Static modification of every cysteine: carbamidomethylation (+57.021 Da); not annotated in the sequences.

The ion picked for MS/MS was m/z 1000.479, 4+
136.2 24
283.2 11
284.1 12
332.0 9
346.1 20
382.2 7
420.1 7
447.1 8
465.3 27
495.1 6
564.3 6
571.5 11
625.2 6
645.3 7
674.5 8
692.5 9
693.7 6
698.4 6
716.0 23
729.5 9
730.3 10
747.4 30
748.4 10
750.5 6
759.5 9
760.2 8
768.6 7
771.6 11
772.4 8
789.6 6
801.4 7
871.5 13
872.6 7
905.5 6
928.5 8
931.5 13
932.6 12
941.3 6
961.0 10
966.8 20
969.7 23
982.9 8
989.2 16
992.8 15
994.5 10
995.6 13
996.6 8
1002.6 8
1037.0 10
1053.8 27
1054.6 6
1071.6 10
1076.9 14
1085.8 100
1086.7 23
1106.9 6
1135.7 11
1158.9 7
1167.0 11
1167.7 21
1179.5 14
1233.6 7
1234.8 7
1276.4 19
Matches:
* VTYTPGQPYVGATLSMYPAPGSHGGM(ox)GNFIAWDNLQGK (85%)
Formula: C180H264N46O54S2
Calculated monoisotopic mass: 3997.8767 Da
Share of listed intensity explained: 41%
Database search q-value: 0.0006
Residues the ladder does not order: V1-T4, P5-Q7, P8-L14, S15-M16, A19-I30, A31-W32, D33-L35, Q36-K38
What each peak is: 136.2 immonium Y, 332.0 y(3), 346.1 b(3)-H2O, 447.1 b(4)-H2O, 465.3 b(4), 674.5 y(6), 729.5 b(7)-H2O, 730.3 b(7)-NH3, 747.4 b(7), 748.4 b(7) M+1, 931.5 y(8), 1037.0 y(20) 2+, 1076.9 b(21) 2+ or y(21)-H2O 2+, 1085.8 y(21) 2+, 1135.7 a(11), 1167.0 y(22) 2+, 1276.4 y(24) 2+

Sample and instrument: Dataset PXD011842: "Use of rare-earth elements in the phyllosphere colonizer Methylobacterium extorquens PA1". Organism of origin: Methylorubrum extorquens PA1. The sample: strain: PA1; material: bacterial cells; setting: in planta (Arabidopsis thaliana phyllosphere). The protease here was trypsin. Spectra were acquired by HCD fragmentation; the instrument was Orbitrap Fusion. Fragment masses are of low resolution, good to about 0.5 m/z.